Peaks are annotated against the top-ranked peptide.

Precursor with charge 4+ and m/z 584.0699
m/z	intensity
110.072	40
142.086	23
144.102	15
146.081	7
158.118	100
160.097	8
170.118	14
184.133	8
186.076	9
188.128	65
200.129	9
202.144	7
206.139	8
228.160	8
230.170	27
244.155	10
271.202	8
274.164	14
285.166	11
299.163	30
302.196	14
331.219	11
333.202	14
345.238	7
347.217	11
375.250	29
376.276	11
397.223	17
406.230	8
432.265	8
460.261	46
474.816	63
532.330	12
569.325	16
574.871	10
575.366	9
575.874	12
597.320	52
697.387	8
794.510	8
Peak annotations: 376.276 is y1 | 474.816 is y4^2 | 532.330 is y5^2 | 697.387 is y8^2 | 331.219 is b1 | 460.261 is b2 | 597.320 is b3 | 299.163 is b3^2 | 406.230 is b5^2 | 397.223 is b5-18^2 | 432.265 is a2 | 569.325 is a3 | 110.072 is H immonium | 230.170 is whole tag
ID: (tmt)-TEHLTESENDNTK(tmt)K(tmt)
Conf.: 99%
Close rivals: none close
Modified residues: a TMT 6/10/11-plex tag on the N-terminus, a TMT 6/10/11-plex tag on K13 and a TMT 6/10/11-plex tag on K14
Chemical formula: C90[13C]12H168N23[15N]3O35
Calculated mass: 2332.2479 Da
Precursor error: +1.1 ppm
Matched intensity: 44%
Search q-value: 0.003
Protein: PDZ and LIM domain protein 5 (Pdlim5, Q8CI51)
Peptide ends: one end was not made by the enzyme
Stretches of unproven order: L4-T5, S7-N9, N11-K13

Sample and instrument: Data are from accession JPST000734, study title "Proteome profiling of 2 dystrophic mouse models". Biological source: Mus musculus. The sample: strain: C57BL/6 background; material: tibialis anterior muscle; health: mixed: healthy and Duchenne muscular dystrophy models; multiplexed genotypes: wild type, mdx, mdx52 (3 mice each); fraction: IEF fraction 68. Cleavage enzyme: trypsin. Which instrument and fragmentation? Q Exactive and HCD.